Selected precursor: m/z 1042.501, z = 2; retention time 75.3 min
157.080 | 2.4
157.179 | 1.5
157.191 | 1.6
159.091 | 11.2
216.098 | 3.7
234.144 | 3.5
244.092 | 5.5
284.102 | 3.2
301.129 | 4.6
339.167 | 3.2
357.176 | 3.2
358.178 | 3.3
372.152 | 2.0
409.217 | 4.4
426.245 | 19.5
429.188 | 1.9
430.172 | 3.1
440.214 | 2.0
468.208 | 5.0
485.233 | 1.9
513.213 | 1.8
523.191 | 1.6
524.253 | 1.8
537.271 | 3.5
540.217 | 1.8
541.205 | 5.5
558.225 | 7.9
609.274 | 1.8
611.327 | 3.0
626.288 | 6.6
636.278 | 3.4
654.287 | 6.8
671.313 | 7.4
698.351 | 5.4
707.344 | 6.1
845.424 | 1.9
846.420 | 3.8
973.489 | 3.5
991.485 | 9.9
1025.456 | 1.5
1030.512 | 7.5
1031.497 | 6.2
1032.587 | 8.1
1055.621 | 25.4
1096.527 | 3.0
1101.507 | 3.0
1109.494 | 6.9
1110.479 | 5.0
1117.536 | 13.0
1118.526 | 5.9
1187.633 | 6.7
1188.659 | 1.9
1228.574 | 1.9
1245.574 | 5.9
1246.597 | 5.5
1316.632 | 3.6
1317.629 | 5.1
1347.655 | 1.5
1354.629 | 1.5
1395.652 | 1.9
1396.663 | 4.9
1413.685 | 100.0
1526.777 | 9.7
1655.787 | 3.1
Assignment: GAWNELPAQSGQFSGQPGPR
Assignment confidence: high, 99%
Modified residues: none
Elemental formula: C91H134N28O29
Calculated mass: 2082.9872 Da
Share of listed intensity explained: 66%
Cleavages seen: 12 of 19
Protein: BEN domain containing 7 (Bend7, A0ABK0L479)
Residues: 115-134
Organism: Rattus norvegicus
Neutral mass: 2082.987 Da
Residues whose order the peaks leave open: G1-N4, G15-Q16, P17-R20
Fragment ions: 426.245 -> y4, 611.327 -> y6, 698.351 -> y7, 845.424 -> y8, 973.489 -> y9, 1030.512 -> y10, 1117.536 -> y11, 1245.574 -> y12, 1316.632 -> y13, 1413.685 -> y14, 707.344 -> y14²⁺, 1526.777 -> y15, 1655.787 -> y16, 429.188 -> b4, 558.225 -> b5, 671.313 -> b6, 409.217 -> y4-NH3, 537.271 -> y5-NH3, 1228.574 -> y12-NH3, 1395.652 -> y14-H2O, 1396.663 -> y14-NH3, 540.217 -> b5-H2O, 541.205 -> b5-NH3, 654.287 -> b6-NH3, 216.098 -> int. QS, 244.092 -> int. NE, 301.129 -> int. WN, 339.167 -> int. NEL-H2O, 357.176 -> int. NEL, 430.172 -> int. WNE, 159.091 -> imm(W), 1317.629 -> y13 isotope

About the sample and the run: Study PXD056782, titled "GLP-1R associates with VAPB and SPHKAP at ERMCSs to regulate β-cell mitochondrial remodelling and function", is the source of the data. The sample derives from Rattus norvegicus. Recorded for this sample: material: beta cell line (insulinoma cells); extract: anti-FLAG co-immunoprecipitate, on-bead tryptic digest. Digestion: trypsin. Precursors were fragmented using HCD; instrument: Q Exactive.